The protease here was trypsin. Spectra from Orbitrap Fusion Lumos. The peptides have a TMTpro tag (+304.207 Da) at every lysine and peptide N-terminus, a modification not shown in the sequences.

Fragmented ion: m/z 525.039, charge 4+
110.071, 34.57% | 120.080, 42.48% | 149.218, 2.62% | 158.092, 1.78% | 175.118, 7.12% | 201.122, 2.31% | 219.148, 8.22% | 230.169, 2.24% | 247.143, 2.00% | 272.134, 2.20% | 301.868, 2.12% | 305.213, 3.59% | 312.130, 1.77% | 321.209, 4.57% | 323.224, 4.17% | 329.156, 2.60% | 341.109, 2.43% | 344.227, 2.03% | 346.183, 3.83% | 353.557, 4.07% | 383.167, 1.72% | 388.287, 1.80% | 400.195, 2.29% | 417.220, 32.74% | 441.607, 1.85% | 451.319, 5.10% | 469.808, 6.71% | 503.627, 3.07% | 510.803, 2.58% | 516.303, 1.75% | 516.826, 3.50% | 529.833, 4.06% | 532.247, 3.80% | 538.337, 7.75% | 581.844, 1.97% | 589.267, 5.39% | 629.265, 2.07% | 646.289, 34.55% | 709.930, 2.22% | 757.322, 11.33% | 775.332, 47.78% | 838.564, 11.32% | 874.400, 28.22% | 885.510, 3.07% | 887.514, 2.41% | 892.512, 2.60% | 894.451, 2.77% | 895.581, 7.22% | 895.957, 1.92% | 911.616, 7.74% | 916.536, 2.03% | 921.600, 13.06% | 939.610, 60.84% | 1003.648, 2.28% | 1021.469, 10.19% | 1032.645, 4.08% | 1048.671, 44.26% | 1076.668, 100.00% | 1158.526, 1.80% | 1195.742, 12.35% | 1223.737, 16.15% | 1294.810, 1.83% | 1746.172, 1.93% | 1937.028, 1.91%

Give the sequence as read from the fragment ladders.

The precursor is at m/z 525.039, its charge is 4+, and its neutral mass is 2096.127 Da.

Reading from the C-terminal end, the y series starts at water plus a proton (19.018):
y1 175.118: +156.100 = R
y3 346.183: +171.065 = possibly G + N
y4 417.220: +71.037 = A
y5 532.247: +115.027 = D
y6 589.267: +57.020 = G
y7 646.289: +57.022 = G
y8 775.332: +129.043 = E
y9 874.400: +99.068 = V
y10 1021.469: +147.069 = F
y11 1158.526: +137.057 = H
Delta mass, final y ion to intact peptide (MH+): 938.61 = residues not identified by this step

We read the b series from the N-terminus, starting from a proton (1.007):
b2 838.564: +837.557 = possibly K(+304.21) + T, after taking off the terminal +304.21
b3 939.610: +101.046 = T
b4 1076.668: +137.058 = H
b5 1223.737: +147.069 = F

So far the sequence reads <837.557>THFVEGGDA<171.065>R, with masses in place of the unread parts.

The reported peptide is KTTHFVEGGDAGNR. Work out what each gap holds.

The gap of 837.557 is (+304.21)-K(+304.21)T, calculated 837.557.
The gap of 171.065 is GN, calculated 171.064.
Peptide mass: 2096.126 Da (calculated).

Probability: 0.99
Peak labels: 1076.668 b(4) | 939.610 b(3) | 775.332 y(8) | 1048.671 a(4) | 120.080 immonium F | 110.071 immonium H | 646.289 y(7) | 417.220 y(4) | 874.400 y(9) | 1223.737 b(5) | 921.600 b(3)-H2O | 1195.742 a(5) | 757.322 y(8)-H2O | 838.564 b(2) | 1021.469 y(10) | 219.148 int FV-CO | 911.616 a(3) | 175.118 y(1) | 589.267 y(6) | 529.833 b(4)-H2O^2+ | 346.183 y(3) | 532.247 y(5) | 305.213 cleaved tag | 503.627 b(8)^3+ | 329.156 y(3)-NH3 | 400.195 y(4)-NH3 | 272.134 y(2)-NH3 | 629.265 y(7)-NH3 | 247.143 int FV | 441.607 b(6)^3+ | 1158.526 y(11) | 158.092 y(1)-NH3